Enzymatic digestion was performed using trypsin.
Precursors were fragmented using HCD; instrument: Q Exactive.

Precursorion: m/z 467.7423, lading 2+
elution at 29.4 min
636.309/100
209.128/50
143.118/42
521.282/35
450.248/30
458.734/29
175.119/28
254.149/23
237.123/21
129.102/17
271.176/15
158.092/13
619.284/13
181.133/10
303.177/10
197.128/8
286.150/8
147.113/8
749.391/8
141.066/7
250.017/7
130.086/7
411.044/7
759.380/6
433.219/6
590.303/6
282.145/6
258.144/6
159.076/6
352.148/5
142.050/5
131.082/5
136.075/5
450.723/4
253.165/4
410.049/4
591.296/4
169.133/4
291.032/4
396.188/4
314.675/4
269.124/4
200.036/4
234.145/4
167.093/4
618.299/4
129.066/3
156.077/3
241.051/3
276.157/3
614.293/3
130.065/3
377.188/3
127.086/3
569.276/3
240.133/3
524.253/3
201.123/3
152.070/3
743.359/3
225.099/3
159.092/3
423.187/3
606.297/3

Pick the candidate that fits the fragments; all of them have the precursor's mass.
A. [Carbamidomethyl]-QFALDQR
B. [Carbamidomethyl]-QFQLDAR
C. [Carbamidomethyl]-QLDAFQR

The answer is [Carbamidomethyl]-QLDAFQR, option C. Totals of matched b and y ions: 3 for A, 2 for B and 6 for C.

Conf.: high, 85%
Fragment ions: 636.309 is y5; 521.282 is y4; 450.248 is y3; 458.734 is p-H2O++; 175.119 is y1; 271.176 is a2; 158.092 is a1; 619.284 is y5-NH3; 303.177 is y2; 286.150 is y2-NH3; 749.391 is y6; 433.219 is y3-NH3; 282.145 is b2-NH3; 396.188 is b3-H2O; 618.299 is y5-H2O; 614.293 is b5-H2O